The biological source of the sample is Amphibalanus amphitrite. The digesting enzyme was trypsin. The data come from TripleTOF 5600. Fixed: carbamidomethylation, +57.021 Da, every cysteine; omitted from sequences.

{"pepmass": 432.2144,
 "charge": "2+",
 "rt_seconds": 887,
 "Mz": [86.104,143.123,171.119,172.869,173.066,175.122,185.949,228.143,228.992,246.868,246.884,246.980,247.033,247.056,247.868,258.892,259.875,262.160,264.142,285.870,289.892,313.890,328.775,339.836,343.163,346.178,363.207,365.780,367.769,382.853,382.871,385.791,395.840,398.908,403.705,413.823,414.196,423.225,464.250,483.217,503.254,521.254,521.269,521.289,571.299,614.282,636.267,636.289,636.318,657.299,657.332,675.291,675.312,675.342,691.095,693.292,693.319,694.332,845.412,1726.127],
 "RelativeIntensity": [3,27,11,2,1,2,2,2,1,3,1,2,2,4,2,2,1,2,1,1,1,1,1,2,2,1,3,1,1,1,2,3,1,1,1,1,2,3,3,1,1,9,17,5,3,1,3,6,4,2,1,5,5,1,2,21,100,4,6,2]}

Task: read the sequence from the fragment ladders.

The precursor m/z of 432.2144 at charge 2+ translates to a neutral mass of 862.414 Da.

From a start of water plus a proton (19.018), the y ions read from the C-terminal end:
y1 175.122: +156.104 = R
y2 262.160: +87.038 = S
y3 363.207: +101.047 = T
y4 464.250: +101.043 = T
y5 521.269: +57.019 = G
y6 636.289: +115.020 = D
y7 693.319: +57.030 = G
Delta (MH+ - last y): 170.10 = a mass that would fit A + V, or G + L/I

b series, reading in from the N-terminus, initial value a proton (1.007):
b2 171.119: +170.112 = a mass that would fit A + V, or G + L/I
b3 228.143: +57.024 = G
b4 343.163: +115.020 = D

The steps fix <gap 170.112>GDGTTSR, where a mass stands for residues that they leave open.

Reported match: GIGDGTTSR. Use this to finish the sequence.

The gap of 170.112 is GI, calculated 170.106.
Calculated mass 862.414 Da; observed 862.414 Da.

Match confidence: 99%
Fragment matches:
175.122 → y1
262.160 → y2
363.207 → y3
464.250 → y4
521.269 → y5
636.289 → y6
693.319 → y7
403.705 → y8²⁺
171.119 → b2
228.143 → b3
343.163 → b4
346.178 → y3-NH3
503.254 → y5-H2O
675.312 → y7-H2O
483.217 → b6-H2O
143.123 → a2
423.225 → p-H2O²⁺
694.332 → y7 isotope